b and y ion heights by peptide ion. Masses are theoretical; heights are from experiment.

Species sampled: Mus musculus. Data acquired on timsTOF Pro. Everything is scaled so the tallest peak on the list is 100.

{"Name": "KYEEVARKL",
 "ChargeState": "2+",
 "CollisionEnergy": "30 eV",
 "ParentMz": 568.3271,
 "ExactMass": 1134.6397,
 "peaks": [[416.298,12,"y3"],[421.208,52,"b3"],[487.335,71,"y4"],[550.251,64,"b4"],[586.404,68,"y5"],[649.319,23,"b5"],[715.446,68,"y6"],[720.356,31,"b6"],[844.489,100,"y7"],[876.457,33,"b7"],[1007.552,50,"y8"]]}

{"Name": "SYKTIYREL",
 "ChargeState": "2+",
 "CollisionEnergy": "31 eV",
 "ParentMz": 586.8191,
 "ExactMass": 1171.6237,
 "peaks": [[379.198,22,"b3"],[417.246,11,"y3"],[480.245,18,"b4"],[580.309,32,"y4"],[593.329,18,"b5"],[693.393,52,"y5"],[756.393,13,"b6"],[794.441,100,"y6"],[922.536,37,"y7"],[1041.536,15,"b8"],[1085.599,10,"y8"]]}

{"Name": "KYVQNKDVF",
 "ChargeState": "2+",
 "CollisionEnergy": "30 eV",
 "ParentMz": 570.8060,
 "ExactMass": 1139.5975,
 "peaks": [[391.234,30,"b3"],[508.277,30,"y4"],[519.293,43,"b4"],[622.320,57,"y5"],[633.336,52,"b5"],[750.378,100,"y6"],[761.430,64,"b6"],[849.446,69,"y7"],[876.457,53,"b7"],[975.526,47,"b8"],[1012.510,92,"y8"]]}

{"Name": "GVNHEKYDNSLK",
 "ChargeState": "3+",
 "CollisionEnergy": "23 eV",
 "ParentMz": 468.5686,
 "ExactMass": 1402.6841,
 "peaks": [[347.229,23,"y3"],[370.185,37,"y6(2+)"],[414.704,31,"b7(2+)"],[434.232,41,"y7(2+)"],[461.272,54,"y4"],[472.217,59,"b8(2+)"],[498.753,88,"y8(2+)"],[529.239,46,"b9(2+)"],[537.242,25,"b5"],[567.283,43,"y9(2+)"],[572.755,39,"b10(2+)"],[576.299,88,"y5"],[624.304,100,"y10(2+)"],[665.337,41,"b6"],[673.839,44,"y11(2+)"],[739.362,47,"y6"],[867.457,16,"y7"],[943.427,20,"b8"],[996.500,23,"y8"]]}

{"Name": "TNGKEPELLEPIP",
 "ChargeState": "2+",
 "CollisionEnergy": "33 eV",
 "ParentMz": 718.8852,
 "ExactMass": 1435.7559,
 "peaks": [[326.207,83,"y3"],[455.250,92,"y4"],[530.257,83,"b5"],[568.334,100,"y5"],[756.352,62,"b7"],[869.436,87,"b8"],[907.513,34,"y8"],[982.520,73,"b9"]]}